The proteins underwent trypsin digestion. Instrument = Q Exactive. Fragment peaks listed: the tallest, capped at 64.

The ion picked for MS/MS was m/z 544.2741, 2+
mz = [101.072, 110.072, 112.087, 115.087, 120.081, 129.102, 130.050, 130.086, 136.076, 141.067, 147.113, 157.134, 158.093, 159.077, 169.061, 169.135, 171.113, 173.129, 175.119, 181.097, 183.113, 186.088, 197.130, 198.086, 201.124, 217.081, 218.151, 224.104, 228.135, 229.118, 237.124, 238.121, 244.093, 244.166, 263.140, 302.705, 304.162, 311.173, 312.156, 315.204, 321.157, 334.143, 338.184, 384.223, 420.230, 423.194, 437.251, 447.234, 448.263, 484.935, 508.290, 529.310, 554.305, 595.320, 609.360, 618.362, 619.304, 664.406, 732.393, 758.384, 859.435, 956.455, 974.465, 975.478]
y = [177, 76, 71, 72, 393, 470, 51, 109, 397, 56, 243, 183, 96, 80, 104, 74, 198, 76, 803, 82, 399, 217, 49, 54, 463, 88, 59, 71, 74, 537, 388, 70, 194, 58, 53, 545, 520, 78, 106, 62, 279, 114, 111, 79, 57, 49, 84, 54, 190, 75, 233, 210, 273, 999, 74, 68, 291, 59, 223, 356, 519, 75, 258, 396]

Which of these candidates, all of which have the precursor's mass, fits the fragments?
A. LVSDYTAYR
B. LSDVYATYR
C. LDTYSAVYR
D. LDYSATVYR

Chosen: C (LDTYSAVYR). For the b and y ions, the match counts are 3 for A, 4 for B, 9 for C and 6 for D.

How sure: 0.99
Fragment assignments:
112.087,immonium R-NH3
136.076,immonium Y
141.067,internal SA-H2O
158.093,y1-NH3
159.077,internal SA
171.113,internal AV
175.119,y1
201.124,a2
217.081,internal DT
229.118,b2
263.140,internal VY
312.156,b3-H2O
321.157,y2-NH3
338.184,y2
420.230,y3-NH3
437.251,y3
508.290,y4
595.320,y5
758.384,y6
859.435,y7
956.455,y8-H2O
974.465,y8